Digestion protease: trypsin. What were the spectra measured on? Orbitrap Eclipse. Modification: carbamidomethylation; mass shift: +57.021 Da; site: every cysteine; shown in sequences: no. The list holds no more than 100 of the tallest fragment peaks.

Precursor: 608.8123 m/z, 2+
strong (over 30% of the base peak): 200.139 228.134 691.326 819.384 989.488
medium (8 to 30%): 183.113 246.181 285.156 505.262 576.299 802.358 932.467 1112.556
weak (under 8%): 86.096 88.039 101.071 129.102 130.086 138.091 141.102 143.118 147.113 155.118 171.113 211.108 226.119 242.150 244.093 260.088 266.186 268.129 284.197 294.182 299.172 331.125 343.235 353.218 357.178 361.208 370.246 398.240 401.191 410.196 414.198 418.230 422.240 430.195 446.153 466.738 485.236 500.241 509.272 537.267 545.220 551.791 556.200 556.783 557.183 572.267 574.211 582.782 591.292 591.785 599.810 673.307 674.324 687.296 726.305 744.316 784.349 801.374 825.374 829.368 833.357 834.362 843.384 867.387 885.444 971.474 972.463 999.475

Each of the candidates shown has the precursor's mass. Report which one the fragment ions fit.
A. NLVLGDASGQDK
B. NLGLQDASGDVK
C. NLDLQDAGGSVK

B
Matched b and y fragment ions: 4 for A, 16 for B and 5 for C.

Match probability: 0.99
Annotation:
y10: 989.488
a2: 200.139
b2: 228.134
y8: 819.384
y7: 691.326
b3: 285.156
y8-NH3: 802.358
y6: 576.299
y9: 932.467
y2: 246.181
y5: 505.262
b2-NH3: 211.108
y4: 418.230
y8-H2O: 801.374
y1: 147.113
L/I immonium: 86.096
y1-H2O: 129.102
internal-LG-CO: 143.118
b4: 398.240
b3-NH3: 268.129
y10-H2O: 971.474
y11++: 551.791
internal-QD: 244.093
y10-NH3: 972.463
y1-NH3: 130.086
D immonium: 88.039
internal-SGD: 260.088
y3: 361.208
y8++: 410.196
internal-GLQD: 414.198
a4: 370.246
y8-H2O++: 401.191
precursor-H2O++: 599.810
internal-LG: 171.113
internal-GLQ: 299.172
y9++: 466.738
internal-LQ: 242.150
internal-LGL: 284.197
internal-LQD: 357.178
Q immonium: 101.071
internal-DASG: 331.125
b5-NH3: 509.272